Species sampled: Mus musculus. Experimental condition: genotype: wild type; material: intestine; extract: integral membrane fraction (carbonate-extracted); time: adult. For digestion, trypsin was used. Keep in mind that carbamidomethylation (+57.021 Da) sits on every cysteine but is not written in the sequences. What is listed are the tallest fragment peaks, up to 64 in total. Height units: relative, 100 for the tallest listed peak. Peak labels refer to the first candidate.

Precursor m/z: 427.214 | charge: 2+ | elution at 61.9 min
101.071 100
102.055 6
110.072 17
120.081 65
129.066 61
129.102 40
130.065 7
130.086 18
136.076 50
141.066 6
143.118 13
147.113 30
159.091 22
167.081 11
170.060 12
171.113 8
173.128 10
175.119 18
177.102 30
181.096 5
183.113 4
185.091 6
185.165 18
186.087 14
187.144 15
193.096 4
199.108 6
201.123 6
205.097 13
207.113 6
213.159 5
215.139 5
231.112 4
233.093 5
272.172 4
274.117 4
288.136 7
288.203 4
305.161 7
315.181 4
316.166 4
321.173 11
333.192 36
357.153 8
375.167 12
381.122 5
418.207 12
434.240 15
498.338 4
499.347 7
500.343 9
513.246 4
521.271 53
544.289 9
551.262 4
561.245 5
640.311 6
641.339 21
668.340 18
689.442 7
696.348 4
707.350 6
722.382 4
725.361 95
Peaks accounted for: 101.071 = a2, 120.081 = immonium F, 129.066 = b2, 129.102 = y1-H2O, 130.086 = y1-NH3, 147.113 = y1, 159.091 = immonium W, 177.102 = internal GF-CO, 186.087 = b3, 205.097 = internal GF, 288.136 = internal TW, 315.181 = y2-H2O, 316.166 = y2-NH3, 333.192 = y2, 357.153 = internal STW-H2O, 375.167 = internal STW, 418.207 = precursor-H2O++, 434.240 = y3, 521.271 = y4, 668.340 = y5, 707.350 = y6-H2O, 725.361 = y6
Peptide: GAGFSTWK
Chance of being right: 0.99
Modified residues: none; Matched intensity: 64%; Bond coverage: 6 of 7; Measured neutral mass: 852.413 Da